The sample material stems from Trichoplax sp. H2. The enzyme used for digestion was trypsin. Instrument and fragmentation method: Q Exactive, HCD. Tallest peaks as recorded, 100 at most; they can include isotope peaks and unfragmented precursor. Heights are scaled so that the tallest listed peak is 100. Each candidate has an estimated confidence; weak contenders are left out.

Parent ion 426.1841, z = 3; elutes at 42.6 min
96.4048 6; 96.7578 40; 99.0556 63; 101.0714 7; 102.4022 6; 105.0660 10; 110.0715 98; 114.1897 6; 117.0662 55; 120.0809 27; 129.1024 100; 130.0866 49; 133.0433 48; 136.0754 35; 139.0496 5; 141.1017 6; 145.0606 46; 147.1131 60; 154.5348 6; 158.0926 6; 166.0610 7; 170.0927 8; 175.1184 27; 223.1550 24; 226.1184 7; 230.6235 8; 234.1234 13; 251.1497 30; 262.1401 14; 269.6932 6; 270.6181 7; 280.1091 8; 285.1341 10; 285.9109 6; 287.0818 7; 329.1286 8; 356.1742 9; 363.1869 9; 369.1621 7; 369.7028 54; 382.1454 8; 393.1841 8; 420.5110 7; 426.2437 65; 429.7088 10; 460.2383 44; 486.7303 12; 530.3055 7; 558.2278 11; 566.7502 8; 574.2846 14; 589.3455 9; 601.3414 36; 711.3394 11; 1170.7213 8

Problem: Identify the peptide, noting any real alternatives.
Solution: GSC[Carbamidomethyl]NFHNPTDK (0.99)

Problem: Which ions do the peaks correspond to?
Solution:
147.1131 → y_1
262.1401 → y_2
363.1869 → y_3
460.2383 → y_4
230.6235 → y_4++
574.2846 → y_5
711.3394 → y_6
356.1742 → y_6++
429.7088 → y_7++
486.7303 → y_8++
566.7502 → y_9++
145.0606 → b_2
129.1024 → y_1-H2O
130.0866 → y_1-NH3
558.2278 → y_9-NH3++
287.0818 → b_3-H2O
117.0662 → a_2
420.5110 → parent-NH3+++
285.1341 → internal FH
110.0715 → imm H
120.0809 → imm F
133.0433 → imm C(cam)

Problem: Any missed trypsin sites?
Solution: The peptide contains none.

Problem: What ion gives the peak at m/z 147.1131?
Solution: Ion: y_1. m/z: 147.1131. Corresponds to the last residue (K), charge 1+.

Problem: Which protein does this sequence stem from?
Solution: Carboxypeptidase (TRIADDRAFT_51073, B3SBA2, Trichoplax adhaerens), residues 224 to 234.